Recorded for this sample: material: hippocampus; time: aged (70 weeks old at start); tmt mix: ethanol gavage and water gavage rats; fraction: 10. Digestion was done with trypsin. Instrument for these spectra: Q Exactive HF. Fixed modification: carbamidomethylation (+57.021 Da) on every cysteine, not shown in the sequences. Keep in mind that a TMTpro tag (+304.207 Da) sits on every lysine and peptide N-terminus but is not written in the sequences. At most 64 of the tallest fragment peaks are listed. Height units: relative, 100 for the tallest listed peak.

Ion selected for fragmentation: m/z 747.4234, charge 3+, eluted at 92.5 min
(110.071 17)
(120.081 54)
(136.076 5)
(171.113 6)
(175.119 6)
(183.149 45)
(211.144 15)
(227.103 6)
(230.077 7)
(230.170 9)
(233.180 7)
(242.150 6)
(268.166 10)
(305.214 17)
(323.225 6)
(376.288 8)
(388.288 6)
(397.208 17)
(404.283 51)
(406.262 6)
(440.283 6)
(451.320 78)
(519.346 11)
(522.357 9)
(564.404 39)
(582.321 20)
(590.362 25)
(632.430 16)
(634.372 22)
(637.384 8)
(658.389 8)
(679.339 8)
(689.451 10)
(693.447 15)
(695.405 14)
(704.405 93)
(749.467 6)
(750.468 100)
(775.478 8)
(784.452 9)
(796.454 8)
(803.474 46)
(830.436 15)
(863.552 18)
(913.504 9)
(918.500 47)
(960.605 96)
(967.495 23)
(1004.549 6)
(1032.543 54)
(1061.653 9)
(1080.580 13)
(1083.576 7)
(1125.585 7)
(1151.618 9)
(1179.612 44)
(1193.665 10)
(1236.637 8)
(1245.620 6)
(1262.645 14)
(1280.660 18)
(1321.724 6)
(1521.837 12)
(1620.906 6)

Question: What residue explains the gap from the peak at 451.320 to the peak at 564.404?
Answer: The residue matching the gap of 113.084 is leucine or isoleucine (L/I), residue mass 113.084.

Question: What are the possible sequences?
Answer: VWNVDNFTPIGEIK (very high, 99%)

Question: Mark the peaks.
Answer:
y1: 451.320
y2: 564.404
y3: 693.447
y4: 750.468
y5: 863.552
y6: 960.605
y7: 1061.653
b1: 404.283
b2: 590.362
b3: 704.405
b4: 803.474
b5: 918.500
b6: 1032.543
b7: 1179.612
b8: 1280.660
b8-H2O: 1262.645
a1: 376.288
a4: 775.478
a6: 1004.549
a7: 1151.618
int IG: 171.113
int PI-CO: 183.149
int PI: 211.144
int DN: 230.077
int PIG: 268.166
int PIGE: 397.208
immonium F: 120.081
cleaved tag: 305.214